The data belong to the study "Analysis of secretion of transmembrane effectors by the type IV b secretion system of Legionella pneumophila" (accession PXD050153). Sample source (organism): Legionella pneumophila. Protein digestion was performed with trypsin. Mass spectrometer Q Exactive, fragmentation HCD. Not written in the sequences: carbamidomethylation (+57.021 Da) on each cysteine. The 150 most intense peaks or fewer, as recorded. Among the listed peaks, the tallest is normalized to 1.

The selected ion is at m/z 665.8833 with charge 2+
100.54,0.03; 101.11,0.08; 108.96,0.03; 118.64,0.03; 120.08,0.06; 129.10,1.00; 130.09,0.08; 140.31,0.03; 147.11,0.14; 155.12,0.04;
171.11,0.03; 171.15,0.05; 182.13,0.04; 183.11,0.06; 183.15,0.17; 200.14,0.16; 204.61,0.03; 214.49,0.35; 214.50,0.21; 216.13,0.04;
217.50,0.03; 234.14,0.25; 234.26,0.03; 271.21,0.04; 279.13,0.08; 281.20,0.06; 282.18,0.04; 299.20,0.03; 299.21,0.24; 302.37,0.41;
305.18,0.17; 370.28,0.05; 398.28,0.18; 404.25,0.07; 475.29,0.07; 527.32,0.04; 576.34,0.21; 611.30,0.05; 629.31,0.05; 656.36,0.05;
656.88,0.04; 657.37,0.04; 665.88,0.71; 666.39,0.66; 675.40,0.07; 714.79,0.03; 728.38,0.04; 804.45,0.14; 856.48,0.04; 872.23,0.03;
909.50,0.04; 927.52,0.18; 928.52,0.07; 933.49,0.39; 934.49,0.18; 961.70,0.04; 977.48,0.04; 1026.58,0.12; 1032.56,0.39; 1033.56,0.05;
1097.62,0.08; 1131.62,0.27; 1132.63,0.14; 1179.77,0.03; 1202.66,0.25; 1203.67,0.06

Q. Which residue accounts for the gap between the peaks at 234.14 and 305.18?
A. The spacing comes out at 71.04. That corresponds to alanine (A), residue mass 71.04.

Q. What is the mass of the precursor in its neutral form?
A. 1329.752 Da, found by subtracting 1.00728 from the m/z and multiplying the difference by 2.

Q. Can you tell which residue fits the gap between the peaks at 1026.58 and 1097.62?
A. That is a gap of 71.04, so it matches alanine (A) (residue mass 71.04).

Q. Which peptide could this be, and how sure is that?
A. KAVVEEVTAVASK (near certain, 99%)

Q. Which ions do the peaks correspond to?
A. 101.11 is a1; 129.10 is y1-H2O; 130.09 is y1-NH3; 147.11 is y1; 171.11 is int. AV; 182.13 is b2-H2O; 183.11 is b2-NH3; 200.14 is b2; 216.13 is y2-H2O; 234.14 is y2; 271.21 is a3; 281.20 is b3-H2O; 282.18 is b3-NH3; 299.21 is b3; 305.18 is y3; 370.28 is a4; 398.28 is b4; 404.25 is y4; 475.29 is y5; 527.32 is b5; 576.34 is y6; 656.36 is b6; 656.88 is precursor-H2O 2+; 657.37 is precursor-H2O 2+ M+1; 665.88 is precursor 2+; 666.39 is precursor 2+ M+1; 675.40 is y7; 804.45 is y8; 856.48 is b8; 909.50 is b9-H2O; 927.52 is b9; 928.52 is b9 M+1; 933.49 is y9; 934.49 is y9 M+1; 1026.58 is b10; 1032.56 is y10; 1033.56 is y10 M+1; 1097.62 is b11; 1131.62 is y11; 1132.63 is y11 M+1; 1202.66 is y12; 1203.67 is y12 M+1